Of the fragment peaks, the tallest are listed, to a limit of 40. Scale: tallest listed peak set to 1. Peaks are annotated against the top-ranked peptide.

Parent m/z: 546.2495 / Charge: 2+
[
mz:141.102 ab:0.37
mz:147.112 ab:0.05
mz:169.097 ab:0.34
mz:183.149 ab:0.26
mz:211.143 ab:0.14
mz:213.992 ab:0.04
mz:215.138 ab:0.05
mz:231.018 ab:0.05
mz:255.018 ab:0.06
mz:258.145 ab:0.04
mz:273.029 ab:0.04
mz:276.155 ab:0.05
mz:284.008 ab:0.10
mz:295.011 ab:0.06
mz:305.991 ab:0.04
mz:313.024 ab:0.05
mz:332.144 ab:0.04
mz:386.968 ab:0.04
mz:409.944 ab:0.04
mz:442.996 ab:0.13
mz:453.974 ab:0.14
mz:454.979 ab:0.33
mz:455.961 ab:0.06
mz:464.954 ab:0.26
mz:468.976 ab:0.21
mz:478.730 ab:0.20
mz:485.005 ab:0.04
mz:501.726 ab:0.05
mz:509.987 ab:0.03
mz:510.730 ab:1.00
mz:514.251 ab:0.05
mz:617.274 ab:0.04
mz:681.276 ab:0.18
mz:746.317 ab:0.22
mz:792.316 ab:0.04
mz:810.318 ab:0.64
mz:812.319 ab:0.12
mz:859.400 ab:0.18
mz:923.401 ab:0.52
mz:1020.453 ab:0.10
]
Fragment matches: 147.112 y1, 276.155 y2, 681.276 y5, 810.318 y6, 923.401 y7, 1020.453 y8, 510.730 y8^2+, 169.097 b2, 258.145 y2-H2O, 617.274 y5-CH4SO, 746.317 y6-CH4SO, 859.400 y7-CH4SO, 478.730 y8-CH4SO^2+, 501.726 y8-H2O^2+, 141.102 a2, 514.251 prec-CH4SO^2+, 183.149 internal PI-CO, 211.143 internal PI
Best hit: APIEEM(ox)EEK
Conf.: almost certain, 99%
Modifications: oxidation on M6 | Formula: C45H74N10O19S | Mass error: -0.7 ppm | Matched intensity: 69% | Protein: Protein phosphatase 1 regulatory inhibitor subunit 16B (PPP1R16B, Q96T49) | Position in protein: 551-559 | Stretches of unproven order: E5-E7

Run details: The origin of the sample is Homo sapiens. Proteins were subjected to digestion with trypsin. Tandem mass spectra were obtained by HCD.